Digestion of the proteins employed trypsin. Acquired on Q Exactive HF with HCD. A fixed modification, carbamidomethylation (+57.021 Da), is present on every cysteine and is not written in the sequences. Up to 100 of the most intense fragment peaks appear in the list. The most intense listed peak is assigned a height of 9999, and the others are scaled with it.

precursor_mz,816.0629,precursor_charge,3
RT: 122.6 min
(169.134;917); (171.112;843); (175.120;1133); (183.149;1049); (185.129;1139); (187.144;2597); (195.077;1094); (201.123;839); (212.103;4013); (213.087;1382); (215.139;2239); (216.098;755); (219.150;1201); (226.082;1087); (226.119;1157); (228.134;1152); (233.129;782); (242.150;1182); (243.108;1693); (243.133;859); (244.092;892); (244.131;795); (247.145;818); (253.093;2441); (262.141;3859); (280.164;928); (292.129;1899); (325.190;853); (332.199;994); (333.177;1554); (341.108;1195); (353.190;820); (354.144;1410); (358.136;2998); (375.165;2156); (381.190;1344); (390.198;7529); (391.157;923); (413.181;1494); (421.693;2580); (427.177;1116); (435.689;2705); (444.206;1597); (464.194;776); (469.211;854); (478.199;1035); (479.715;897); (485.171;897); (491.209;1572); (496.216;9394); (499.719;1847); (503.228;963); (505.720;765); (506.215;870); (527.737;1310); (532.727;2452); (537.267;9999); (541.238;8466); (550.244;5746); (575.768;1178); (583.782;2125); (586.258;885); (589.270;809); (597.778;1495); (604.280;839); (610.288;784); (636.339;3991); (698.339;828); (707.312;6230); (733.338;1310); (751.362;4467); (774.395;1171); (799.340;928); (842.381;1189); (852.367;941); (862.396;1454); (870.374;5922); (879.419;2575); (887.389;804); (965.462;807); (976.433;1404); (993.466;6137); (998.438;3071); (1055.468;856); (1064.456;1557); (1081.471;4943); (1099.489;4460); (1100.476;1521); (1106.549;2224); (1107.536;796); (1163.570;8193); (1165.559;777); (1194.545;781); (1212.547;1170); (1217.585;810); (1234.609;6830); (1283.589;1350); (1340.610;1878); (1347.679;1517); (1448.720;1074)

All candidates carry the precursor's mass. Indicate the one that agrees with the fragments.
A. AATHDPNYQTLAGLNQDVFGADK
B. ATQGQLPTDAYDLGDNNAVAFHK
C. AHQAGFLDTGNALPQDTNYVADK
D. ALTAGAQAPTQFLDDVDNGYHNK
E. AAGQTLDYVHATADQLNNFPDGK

A (AATHDPNYQTLAGLNQDVFGADK). How many b and y ions match? 25 for A, 0 for B, 4 for C, 1 for D and 0 for E.

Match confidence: 0.99
Fragment annotation: 537.27 y5; 496.22 b5; 541.24 b10-H2O(2+); 1163.57 y11; 390.20 y4; 1234.61 y12; 707.31 b7; 993.47 y9; 870.37 b8; 550.24 b10(2+); 1081.47 b10-H2O; 751.36 y7; 1099.49 b10; 212.10 int(PN); 636.34 y6; 262.14 y2; 998.44 b9; 358.14 int(NQD); 435.69 b8(2+); 187.14 int(TL-CO); 879.42 y8; 253.09 int(HD); 215.14 int(TL); 1106.55 y10; 375.17 int(PNY); 292.13 int(YQ); 1340.61 b13; 499.72 b9(2+); 243.11 int(NQ); 491.21 b9-NH3(2+); 333.18 y3; 1347.68 y13; 597.78 b11-H2O(2+); 862.40 y8-NH3; 354.14 int(THD); 976.43 y9-NH3; 213.09 int(DP); 1283.59 b12; 381.19 b4; 219.15 int(VF-CO); 842.38 a8; 242.15 int(LAG); 226.12 b3-H2O; 228.13 int(LN); 185.13 int(LA); 427.18 b8-NH3(2+); 1448.72 y14; 478.20 b5-H2O; 503.23 int(PNYQ); 852.37 b8-H2O; 244.09 int(QD); 171.11 int(GL); 247.15 int(VF); 1217.59 y12-NH3; 244.13 b3; 1194.55 b11-H2O; 216.10 int(QD-CO)